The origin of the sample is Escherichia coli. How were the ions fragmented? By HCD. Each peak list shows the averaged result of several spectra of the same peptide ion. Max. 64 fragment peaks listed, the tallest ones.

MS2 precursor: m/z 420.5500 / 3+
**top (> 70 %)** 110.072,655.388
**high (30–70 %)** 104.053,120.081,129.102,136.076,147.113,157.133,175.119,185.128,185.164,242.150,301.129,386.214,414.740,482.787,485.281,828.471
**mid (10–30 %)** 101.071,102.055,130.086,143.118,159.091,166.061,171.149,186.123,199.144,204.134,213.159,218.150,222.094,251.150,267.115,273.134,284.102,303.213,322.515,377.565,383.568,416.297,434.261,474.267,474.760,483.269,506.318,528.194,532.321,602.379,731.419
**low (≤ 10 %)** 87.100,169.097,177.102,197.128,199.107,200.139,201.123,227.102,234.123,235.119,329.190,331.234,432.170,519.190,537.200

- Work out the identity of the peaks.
  immonium E at 102.055 | immonium M at 104.053 | immonium H at 110.072 | immonium Y at 136.076 | immonium W at 159.091 | y1 at 175.119 | y3-NH3++ at 200.139 | a2 at 267.115 | y2 at 303.213 | y7+++ at 322.515 | y6++ at 414.740 | y3 at 416.297 | b3 at 432.170 | y7-H2O++ at 474.267 | y7-NH3++ at 474.760 | y7++ at 483.269 | y4 at 602.379 | y5 at 731.419 | y6 at 828.471

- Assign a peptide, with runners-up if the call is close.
  MYHPEWLKR, confident